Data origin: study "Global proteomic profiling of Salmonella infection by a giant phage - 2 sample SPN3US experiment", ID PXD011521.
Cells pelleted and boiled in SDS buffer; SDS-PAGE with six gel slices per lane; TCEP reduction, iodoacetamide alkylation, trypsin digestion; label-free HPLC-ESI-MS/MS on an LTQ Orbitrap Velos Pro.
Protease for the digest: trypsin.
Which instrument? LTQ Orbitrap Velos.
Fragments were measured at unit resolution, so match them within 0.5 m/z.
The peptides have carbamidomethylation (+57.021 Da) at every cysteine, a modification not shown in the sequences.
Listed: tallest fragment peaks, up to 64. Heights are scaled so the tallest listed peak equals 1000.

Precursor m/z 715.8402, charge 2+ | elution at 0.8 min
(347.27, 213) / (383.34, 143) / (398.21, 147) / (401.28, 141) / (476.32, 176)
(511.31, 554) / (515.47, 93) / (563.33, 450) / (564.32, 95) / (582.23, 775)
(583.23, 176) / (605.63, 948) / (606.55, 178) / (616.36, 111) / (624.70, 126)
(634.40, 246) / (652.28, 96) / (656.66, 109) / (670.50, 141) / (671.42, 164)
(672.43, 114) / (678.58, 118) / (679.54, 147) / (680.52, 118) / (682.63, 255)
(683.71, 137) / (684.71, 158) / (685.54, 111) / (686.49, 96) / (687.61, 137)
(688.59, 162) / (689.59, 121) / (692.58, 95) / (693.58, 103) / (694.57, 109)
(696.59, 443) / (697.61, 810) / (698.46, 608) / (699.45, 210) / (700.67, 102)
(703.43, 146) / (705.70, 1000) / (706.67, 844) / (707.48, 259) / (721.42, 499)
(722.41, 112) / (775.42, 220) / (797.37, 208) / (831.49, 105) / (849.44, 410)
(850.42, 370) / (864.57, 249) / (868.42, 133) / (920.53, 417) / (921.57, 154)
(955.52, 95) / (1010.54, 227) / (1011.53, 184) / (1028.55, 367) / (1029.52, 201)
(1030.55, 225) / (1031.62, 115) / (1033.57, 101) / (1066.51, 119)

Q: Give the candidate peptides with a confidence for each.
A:
1. (pyro)-QASQLAQSASETAR (prob. 0.99)

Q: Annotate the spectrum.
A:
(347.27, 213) y3 / (383.34, 143) ? / (398.21, 147) b4 / (401.28, 141) ? / (476.32, 176) y4
(511.31, 554) b5 / (515.47, 93) ? / (563.33, 450) y5 / (564.32, 95) ? / (582.23, 775) b6
(583.23, 176) b6 13C / (605.63, 948) ? / (606.55, 178) ? / (616.36, 111) ? / (624.70, 126) ?
(634.40, 246) y6 / (652.28, 96) ? / (656.66, 109) ? / (670.50, 141) ? / (671.42, 164) ?
(672.43, 114) ? / (678.58, 118) ? / (679.54, 147) ? / (680.52, 118) ? / (682.63, 255) ?
(683.71, 137) ? / (684.71, 158) ? / (685.54, 111) ? / (686.49, 96) ? / (687.61, 137) ?
(688.59, 162) ? / (689.59, 121) ? / (692.58, 95) ? / (693.58, 103) ? / (694.57, 109) ?
(696.59, 443) ? / (697.61, 810) ? / (698.46, 608) ? / (699.45, 210) ? / (700.67, 102) ?
(703.43, 146) y7-H2O / (705.70, 1000) ? / (706.67, 844) ? / (707.48, 259) ? / (721.42, 499) y7
(722.41, 112) y7 13C / (775.42, 220) ? / (797.37, 208) b8 / (831.49, 105) y8-H2O / (849.44, 410) y8
(850.42, 370) ? / (864.57, 249) ? / (868.42, 133) b9 / (920.53, 417) y9 / (921.57, 154) y9 13C
(955.52, 95) b10 / (1010.54, 227) ? / (1011.53, 184) ? / (1028.55, 367) ? / (1029.52, 201) ?
(1030.55, 225) ? / (1031.62, 115) ? / (1033.57, 101) y10 / (1066.51, 119) b11-H2O